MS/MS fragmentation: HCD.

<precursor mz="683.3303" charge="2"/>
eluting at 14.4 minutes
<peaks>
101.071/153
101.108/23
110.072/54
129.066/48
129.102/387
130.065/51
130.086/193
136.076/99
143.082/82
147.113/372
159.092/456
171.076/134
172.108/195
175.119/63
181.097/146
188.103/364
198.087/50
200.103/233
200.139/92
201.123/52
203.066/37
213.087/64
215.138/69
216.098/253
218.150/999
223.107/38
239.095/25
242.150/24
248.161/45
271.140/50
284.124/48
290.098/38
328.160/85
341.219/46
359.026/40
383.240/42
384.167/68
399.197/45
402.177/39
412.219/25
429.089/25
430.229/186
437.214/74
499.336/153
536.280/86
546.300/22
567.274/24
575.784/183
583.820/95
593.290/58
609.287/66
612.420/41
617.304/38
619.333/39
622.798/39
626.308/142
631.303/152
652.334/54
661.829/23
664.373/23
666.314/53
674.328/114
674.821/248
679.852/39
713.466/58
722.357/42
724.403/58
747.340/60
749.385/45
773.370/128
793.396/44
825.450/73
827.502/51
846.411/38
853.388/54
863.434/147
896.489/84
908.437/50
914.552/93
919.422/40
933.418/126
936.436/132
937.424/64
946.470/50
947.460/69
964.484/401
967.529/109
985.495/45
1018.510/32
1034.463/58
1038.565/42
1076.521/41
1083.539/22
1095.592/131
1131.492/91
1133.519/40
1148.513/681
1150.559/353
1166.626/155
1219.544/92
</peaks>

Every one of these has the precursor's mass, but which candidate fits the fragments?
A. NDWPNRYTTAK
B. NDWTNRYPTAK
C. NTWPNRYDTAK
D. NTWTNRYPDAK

Select D (NTWTNRYPDAK). The counts of b and y ions that match are 5 for A, 5 for B, 10 for C and 15 for D.

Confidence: firm, 99%
Fragment assignments: {"imm. K": 101.108, "y1-H2O+": 129.102, "y1-NH3+": 130.086, "imm. Y": 136.076, "y1+": 147.113, "imm. W": 159.092, "a2+": 188.103, "b2-H2O+": 198.087, "y2-H2O+": 200.139, "y2-NH3+": 201.123, "int. PD": 213.087, "b2+": 216.098, "y2+": 218.150, "int. PDA": 284.124, "b3-H2O+": 384.167, "b3+": 402.177, "y4-H2O+": 412.219, "y4+": 430.229, "y9-NH3++": 567.274, "y9++": 575.784, "y5+": 593.290, "y10-H2O++": 617.304, "y10++": 626.308, "p-H2O++": 674.328, "p-NH3++": 674.821, "b6+": 773.370, "y7-NH3+": 846.411, "y7+": 863.434, "a7+": 908.437, "b7+": 936.436, "y8-H2O+": 946.470, "y8-NH3+": 947.460, "y8+": 964.484, "b9-NH3+": 1131.492, "b9+": 1148.513, "y9+": 1150.559, "b10+": 1219.544}